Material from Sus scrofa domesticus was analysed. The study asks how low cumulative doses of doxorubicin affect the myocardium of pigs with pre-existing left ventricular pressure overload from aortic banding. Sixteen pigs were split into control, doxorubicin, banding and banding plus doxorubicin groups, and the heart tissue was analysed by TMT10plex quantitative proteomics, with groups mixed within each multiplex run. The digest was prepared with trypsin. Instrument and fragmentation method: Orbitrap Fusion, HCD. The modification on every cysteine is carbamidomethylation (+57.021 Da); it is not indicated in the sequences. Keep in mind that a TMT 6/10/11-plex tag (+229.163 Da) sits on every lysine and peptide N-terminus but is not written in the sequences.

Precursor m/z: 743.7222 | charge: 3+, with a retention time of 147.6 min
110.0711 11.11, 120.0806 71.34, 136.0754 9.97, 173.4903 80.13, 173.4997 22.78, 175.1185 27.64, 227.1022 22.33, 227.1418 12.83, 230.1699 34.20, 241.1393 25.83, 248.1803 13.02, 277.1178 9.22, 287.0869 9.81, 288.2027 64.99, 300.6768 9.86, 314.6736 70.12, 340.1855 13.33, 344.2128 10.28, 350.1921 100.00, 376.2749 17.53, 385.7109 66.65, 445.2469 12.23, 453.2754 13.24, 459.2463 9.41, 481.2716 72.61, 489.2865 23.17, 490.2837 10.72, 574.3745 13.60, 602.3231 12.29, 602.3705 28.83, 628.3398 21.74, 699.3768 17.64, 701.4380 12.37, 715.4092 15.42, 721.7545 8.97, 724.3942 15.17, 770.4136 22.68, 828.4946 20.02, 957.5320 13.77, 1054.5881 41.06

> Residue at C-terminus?
Arginine, i.e. R.

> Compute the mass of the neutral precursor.
Take the m/z, subtract 1.00728, multiply what remains by 3, and you get 2228.145 Da.

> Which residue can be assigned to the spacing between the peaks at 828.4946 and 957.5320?
That is a gap of 129.0374, so it matches glutamate (E) (residue mass 129.0426).

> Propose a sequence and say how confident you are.
GGHFAAFEEPELLAQDIR (high, 99%)

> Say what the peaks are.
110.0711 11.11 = Imm-H, 120.0806 71.34 = Imm-F, 136.0754 9.97 = n/a, 173.4903 80.13 = n/a, 173.4997 22.78 = n/a, 175.1185 27.64 = y1, 227.1022 22.33 = int(EP), 227.1418 12.83 = n/a, 230.1699 34.20 = intact tag, 241.1393 25.83 = b3^2, 248.1803 13.02 = n/a, 277.1178 9.22 = int(FE), 287.0869 9.81 = n/a, 288.2027 64.99 = y2, 300.6768 9.86 = n/a, 314.6736 70.12 = b4^2, 340.1855 13.33 = int(PEL), 344.2128 10.28 = b2, 350.1921 100.00 = b5^2, 376.2749 17.53 = n/a, 385.7109 66.65 = b6^2, 445.2469 12.23 = n/a, 453.2754 13.24 = a3, 459.2463 9.41 = b7^2, 481.2716 72.61 = b3, 489.2865 23.17 = n/a, 490.2837 10.72 = n/a, 574.3745 13.60 = n/a, 602.3231 12.29 = y5, 602.3705 28.83 = n/a, 628.3398 21.74 = b4, 699.3768 17.64 = b5, 701.4380 12.37 = n/a, 715.4092 15.42 = y6, 721.7545 8.97 = n/a, 724.3942 15.17 = n/a, 770.4136 22.68 = b6, 828.4946 20.02 = y7, 957.5320 13.77 = y8, 1054.5881 41.06 = y9